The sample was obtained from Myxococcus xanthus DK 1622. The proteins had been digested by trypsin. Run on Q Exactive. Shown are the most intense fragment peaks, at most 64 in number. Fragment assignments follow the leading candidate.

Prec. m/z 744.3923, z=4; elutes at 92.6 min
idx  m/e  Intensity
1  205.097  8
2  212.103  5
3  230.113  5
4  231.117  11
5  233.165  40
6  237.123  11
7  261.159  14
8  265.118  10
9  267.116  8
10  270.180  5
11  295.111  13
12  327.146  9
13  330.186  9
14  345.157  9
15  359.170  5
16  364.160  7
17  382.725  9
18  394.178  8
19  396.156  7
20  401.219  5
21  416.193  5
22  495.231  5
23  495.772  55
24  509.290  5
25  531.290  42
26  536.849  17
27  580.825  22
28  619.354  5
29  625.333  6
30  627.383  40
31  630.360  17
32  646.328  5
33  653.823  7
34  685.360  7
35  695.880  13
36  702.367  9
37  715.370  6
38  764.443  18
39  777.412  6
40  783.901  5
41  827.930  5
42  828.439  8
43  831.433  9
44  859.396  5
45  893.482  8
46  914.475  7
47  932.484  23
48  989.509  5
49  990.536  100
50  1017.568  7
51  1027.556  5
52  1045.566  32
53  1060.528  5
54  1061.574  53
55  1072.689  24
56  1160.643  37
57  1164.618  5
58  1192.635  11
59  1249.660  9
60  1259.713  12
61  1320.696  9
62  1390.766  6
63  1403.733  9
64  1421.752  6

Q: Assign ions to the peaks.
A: 627.383 -> y5, 764.443 -> y6 +H, 382.725 -> y6 2+, 893.482 -> y7 +E, 990.536 -> y8 +P, 495.772 -> y8 2+, 1061.574 -> y9 +A, 531.290 -> y9 2+, 1160.643 -> y10 +V, 580.825 -> y10 2+, 1259.713 -> y11 +V, 630.360 -> y11 2+, 695.880 -> y12 2+ +M, 777.412 -> y13 2+ +Y, 827.930 -> y14 2+ +T, 261.159 -> b2 +IF, 619.354 -> b5 +TTR, 831.433 -> b7 +PD, 932.484 -> b8 +T, 1045.566 -> b9 +L, 1192.635 -> b10 +F, 1249.660 -> b11 +G, 625.333 -> b11 2+, 1320.696 -> b12 +A, 1421.752 -> b13 +T, 914.475 -> b8-H2O, 1027.556 -> b9-H2O, 1403.733 -> b13-H2O, 702.367 -> b13-H2O 2+, 783.901 -> b14-H2O 2+, 233.165 -> a2, 1017.568 -> a9, 205.097 -> int. FG, 212.103 -> int. GAT-H2O, 230.113 -> int. GAT, 231.117 -> int. MV, 237.123 -> int. TY-CO, 265.118 -> int. TY, 267.116 -> int. YM-CO, 270.180 -> int. VVA, 295.111 -> int. YM, 330.186 -> int. MVV, 364.160 -> int. PEH, 394.178 -> int. YMV, 396.156 -> int. TYM, 401.219 -> int. MVVA, 495.231 -> int. TYMV

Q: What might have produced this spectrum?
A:
* IFTTRPDTLFGATYMVVAPEHPLLER [confident]

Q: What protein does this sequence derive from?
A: Leucine--tRNA ligase (leuS, Q1D544), residues 247 to 272.